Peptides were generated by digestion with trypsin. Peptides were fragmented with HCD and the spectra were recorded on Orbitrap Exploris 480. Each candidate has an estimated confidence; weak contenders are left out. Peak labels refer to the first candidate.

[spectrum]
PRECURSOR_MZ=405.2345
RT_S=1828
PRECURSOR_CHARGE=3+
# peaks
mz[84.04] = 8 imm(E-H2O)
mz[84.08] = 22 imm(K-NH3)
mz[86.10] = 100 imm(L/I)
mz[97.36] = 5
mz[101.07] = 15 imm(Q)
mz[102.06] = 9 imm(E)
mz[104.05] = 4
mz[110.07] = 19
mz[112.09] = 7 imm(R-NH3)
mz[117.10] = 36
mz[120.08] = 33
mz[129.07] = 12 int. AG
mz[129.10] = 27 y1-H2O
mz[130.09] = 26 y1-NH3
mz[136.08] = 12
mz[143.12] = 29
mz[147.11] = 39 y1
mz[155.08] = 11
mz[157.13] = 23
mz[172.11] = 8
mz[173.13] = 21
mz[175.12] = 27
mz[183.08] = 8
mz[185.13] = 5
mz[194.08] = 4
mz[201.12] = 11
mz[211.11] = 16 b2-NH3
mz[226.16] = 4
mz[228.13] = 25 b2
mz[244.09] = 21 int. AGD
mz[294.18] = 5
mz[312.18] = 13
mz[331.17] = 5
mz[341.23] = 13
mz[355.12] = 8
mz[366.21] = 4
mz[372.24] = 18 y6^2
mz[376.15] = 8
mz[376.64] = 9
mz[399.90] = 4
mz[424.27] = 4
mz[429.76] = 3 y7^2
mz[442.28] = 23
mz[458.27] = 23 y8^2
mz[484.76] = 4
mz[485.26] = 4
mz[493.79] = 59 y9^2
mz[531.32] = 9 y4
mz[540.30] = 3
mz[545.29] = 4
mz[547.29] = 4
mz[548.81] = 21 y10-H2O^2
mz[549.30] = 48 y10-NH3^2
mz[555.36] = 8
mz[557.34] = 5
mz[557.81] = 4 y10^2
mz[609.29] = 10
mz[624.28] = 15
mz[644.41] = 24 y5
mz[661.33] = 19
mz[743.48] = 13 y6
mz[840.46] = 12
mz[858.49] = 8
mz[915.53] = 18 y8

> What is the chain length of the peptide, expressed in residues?
Its length is 11 residues.

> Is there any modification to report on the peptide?
Nope.

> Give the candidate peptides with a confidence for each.
1. VQAGDVLRVEK, probability 0.99

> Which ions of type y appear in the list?
y1, y4, y5, y6, y7, y8, y9 and y10.

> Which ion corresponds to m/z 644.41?
m/z 644.41 is y5: the last 5 residues (LRVEK), charge 1+.